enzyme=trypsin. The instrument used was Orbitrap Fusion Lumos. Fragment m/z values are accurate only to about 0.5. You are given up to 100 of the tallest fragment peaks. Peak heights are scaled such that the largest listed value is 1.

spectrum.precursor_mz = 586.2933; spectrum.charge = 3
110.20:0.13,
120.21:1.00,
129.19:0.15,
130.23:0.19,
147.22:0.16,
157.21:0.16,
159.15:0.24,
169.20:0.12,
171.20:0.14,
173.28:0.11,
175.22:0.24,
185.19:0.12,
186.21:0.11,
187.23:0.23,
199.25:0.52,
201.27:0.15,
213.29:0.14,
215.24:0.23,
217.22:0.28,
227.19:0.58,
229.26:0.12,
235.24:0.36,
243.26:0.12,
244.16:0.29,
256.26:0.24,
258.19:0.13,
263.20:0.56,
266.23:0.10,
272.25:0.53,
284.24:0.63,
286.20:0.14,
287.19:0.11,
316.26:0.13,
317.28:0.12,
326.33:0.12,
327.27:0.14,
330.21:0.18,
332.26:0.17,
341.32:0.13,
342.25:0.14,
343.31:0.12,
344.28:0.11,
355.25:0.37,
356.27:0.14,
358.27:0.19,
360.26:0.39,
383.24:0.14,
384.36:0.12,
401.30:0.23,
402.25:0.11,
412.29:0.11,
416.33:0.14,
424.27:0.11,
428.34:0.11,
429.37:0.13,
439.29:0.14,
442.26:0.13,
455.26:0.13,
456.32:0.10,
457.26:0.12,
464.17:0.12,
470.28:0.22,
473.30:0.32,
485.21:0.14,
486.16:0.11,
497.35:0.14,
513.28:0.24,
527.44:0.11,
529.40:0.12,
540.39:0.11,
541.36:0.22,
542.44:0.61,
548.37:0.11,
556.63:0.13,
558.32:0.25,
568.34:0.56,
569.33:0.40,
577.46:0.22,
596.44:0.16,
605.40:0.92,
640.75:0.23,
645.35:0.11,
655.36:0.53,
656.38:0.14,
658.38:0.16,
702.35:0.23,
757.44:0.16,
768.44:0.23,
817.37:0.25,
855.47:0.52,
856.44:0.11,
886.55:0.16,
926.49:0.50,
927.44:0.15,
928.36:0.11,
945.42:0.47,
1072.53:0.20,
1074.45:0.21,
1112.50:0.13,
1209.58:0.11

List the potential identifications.
1) FDVDAPWASLSANVHK: almost certain

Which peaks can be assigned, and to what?
110.20  imm(H)
120.21  imm(F)
147.22  y1
159.15  imm(W)
235.24  a2
263.20  b2
284.24  y2
383.24  y3
428.34  y8^2+
497.35  y4
568.34  y5
605.40  y11^2+
645.35  b6
655.36  y6
656.38  y6 13C
768.44  y7
855.47  y8
856.44  y8 13C
926.49  y9
927.44  y9 13C
1112.50  y10
1209.58  y11

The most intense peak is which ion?
The peak at m/z 120.21 is assigned to imm(F), which represents the immonium ion of phenylalanine.

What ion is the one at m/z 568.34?
The peak at m/z 568.34 belongs to y5, i.e. the last 5 residues (ANVHK), charge 1+.

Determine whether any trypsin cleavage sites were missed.
No.